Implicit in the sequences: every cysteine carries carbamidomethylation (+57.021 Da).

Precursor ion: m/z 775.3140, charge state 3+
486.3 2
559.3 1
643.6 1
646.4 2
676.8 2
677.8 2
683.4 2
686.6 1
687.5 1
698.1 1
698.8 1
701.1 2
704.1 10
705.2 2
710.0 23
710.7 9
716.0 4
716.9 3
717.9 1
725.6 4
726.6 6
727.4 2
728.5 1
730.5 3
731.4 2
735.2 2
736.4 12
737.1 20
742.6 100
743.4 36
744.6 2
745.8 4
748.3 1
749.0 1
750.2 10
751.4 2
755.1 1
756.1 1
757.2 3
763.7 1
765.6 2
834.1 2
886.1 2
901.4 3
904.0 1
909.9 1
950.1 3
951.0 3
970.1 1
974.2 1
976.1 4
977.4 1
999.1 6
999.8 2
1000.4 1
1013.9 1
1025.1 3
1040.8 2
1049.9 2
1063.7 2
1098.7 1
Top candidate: AKKPESSKDSS[Phospho]EDES[Phospho]GPEEK
Match probability: 30%
Could also be: AKKPESSKDS[Phospho]SEDES[Phospho]GPEEK (prob. 30%); AKKPES[Phospho]SKDSSEDES[Phospho]GPEEK (prob. 10%); AKKPESS[Phospho]KDSSEDES[Phospho]GPEEK (prob. 10%); none of these (prob. 20%)
These differ only in where the modification sits.
Measured neutral mass: 2322.920 Da
Annotated peaks for the first candidate:
742.6 p-H3PO4+++
750.2 y13-H3PO4++
901.4 y16-H3PO4++
976.1 b18-H3PO4++
999.1 y17++
1025.1 b18++

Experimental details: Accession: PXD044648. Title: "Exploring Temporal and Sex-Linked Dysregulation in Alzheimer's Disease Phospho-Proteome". Sample origin: Mus musculus. The sample: material: hippocampus; time: 9 months of age; extract: TiO2-enriched phosphopeptides. Proteolysis was carried out with trypsin. The mass spectrometer used was LTQ Orbitrap Elite, with CID as the fragmentation method. Fragment tolerance: 0.5 m/z.